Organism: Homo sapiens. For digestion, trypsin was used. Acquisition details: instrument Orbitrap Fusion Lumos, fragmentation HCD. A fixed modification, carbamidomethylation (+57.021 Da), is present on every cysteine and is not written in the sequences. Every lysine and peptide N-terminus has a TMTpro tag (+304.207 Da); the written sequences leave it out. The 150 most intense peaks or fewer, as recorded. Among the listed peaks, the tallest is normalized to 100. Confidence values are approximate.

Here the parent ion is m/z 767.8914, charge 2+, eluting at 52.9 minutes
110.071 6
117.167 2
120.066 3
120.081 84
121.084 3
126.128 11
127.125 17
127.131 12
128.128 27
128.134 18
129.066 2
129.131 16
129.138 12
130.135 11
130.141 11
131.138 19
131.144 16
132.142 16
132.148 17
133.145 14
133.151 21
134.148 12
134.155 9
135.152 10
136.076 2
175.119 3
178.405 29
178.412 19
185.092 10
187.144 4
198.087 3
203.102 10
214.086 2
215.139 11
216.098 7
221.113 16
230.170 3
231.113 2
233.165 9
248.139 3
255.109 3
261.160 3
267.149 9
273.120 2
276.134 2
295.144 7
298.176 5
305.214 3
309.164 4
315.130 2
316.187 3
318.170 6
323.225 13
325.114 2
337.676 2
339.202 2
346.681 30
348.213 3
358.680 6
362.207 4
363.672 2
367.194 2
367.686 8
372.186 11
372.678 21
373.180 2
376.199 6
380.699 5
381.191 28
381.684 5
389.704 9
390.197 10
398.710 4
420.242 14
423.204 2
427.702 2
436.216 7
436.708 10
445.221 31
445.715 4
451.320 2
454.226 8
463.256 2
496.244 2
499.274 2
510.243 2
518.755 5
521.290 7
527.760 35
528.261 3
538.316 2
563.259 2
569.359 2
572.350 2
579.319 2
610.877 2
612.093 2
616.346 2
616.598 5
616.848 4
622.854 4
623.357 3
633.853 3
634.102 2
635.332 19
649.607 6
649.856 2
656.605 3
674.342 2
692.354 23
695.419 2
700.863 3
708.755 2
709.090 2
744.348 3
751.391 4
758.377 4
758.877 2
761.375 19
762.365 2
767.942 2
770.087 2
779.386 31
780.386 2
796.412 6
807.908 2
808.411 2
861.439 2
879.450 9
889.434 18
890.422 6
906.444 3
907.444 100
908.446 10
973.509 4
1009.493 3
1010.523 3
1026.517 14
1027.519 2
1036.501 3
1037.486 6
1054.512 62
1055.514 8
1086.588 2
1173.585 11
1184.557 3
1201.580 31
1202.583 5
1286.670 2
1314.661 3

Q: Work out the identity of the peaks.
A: 120.066 y1 | 120.081 F immonium | 121.084 F immonium iso1 | 126.128 tag reporter | 127.125 tag reporter | 127.131 tag reporter | 128.128 tag reporter | 128.134 tag reporter | 129.131 tag reporter | 129.138 tag reporter | 130.135 tag reporter | 130.141 tag reporter | 131.138 tag reporter | 131.144 tag reporter | 132.142 tag reporter | 132.148 tag reporter | 133.145 tag reporter | 133.151 tag reporter | 134.148 tag reporter | 134.155 tag reporter | 135.152 tag reporter | 187.144 internal IT-CO | 198.087 internal TN-H2O | 203.102 y2-H2O | 215.139 internal IT | 216.098 internal TN | 221.113 y2 | 233.165 internal FI-CO | 248.139 internal QF-CO | 255.109 internal TNG-H2O | 261.160 internal FI | 267.149 internal FF-CO | 273.120 internal TNG | 276.134 internal QF | 295.144 internal FF | 305.214 tag ion | 316.187 y3-H2O | 362.207 internal FIT | 420.242 b1 | 423.204 internal QFF | 463.256 y4-H2O | 521.290 b2 | 635.332 b3 | 674.342 b4-H2O | 692.354 b4 | 751.391 a5 | 761.375 b5-H2O | 762.365 b5-NH3 | 779.386 b5 | 780.386 b5 iso1 | 879.450 a6 | 889.434 b6-H2O | 890.422 b6-NH3 | 907.444 b6 | 908.446 b6 iso1 | 1026.517 a7 | 1027.519 a7 iso1 | 1036.501 b7-H2O | 1037.486 b7-NH3 | 1054.512 b7 | 1055.514 b7 iso1 | 1173.585 a8 | 1184.557 b8-NH3 | 1201.580 b8 | 1202.583 b8 iso1 | 1286.670 a9 | 1314.661 b9

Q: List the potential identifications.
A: DTNGSQFFITT (99%)

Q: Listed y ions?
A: y1 and y2.

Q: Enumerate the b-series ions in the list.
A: b1, b2, b3, b4, b5, b6, b7, b8 and b9.

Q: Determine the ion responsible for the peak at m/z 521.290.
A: Identity of m/z 521.290: b2 - the first 2 residues (DT), charge 1+.